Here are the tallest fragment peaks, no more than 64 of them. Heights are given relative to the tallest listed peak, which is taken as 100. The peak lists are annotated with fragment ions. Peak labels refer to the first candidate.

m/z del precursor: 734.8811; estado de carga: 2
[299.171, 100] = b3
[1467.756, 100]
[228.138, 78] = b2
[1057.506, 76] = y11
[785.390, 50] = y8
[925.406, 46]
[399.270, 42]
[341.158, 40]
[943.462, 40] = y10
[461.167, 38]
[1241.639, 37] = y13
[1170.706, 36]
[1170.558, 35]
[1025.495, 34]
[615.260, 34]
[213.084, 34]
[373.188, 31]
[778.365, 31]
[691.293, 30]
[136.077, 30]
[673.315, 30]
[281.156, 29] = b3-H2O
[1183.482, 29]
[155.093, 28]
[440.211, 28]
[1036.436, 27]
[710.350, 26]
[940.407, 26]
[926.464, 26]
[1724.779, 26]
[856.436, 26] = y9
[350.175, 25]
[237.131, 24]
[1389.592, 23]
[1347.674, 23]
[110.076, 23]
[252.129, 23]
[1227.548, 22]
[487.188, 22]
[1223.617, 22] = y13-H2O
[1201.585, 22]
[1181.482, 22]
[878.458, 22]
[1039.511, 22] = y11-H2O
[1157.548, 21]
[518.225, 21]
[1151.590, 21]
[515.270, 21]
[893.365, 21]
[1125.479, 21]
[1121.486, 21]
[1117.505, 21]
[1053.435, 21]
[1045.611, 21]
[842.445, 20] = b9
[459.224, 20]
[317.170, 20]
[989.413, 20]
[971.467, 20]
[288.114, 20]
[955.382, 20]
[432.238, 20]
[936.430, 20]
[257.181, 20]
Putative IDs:
#1 NLALNSASAIGCHVV	almost certain
Modified residues: none
Elemental formula: C62H105N19O20S
Theoretical neutral mass: 1467.7504 Da
Mass error: -1.9 ppm
Intensity explained: 26%
Cleavages seen: 7 of 14
Observed mass: 1467.748 Da
Stretches of unproven order: N1-L2, S8-A9, I10-V15

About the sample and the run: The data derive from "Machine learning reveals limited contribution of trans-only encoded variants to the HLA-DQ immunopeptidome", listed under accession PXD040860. The sample was prepared from Homo sapiens. The peptides were analyzed without enzymatic digestion. Instrument = TripleTOF 5600.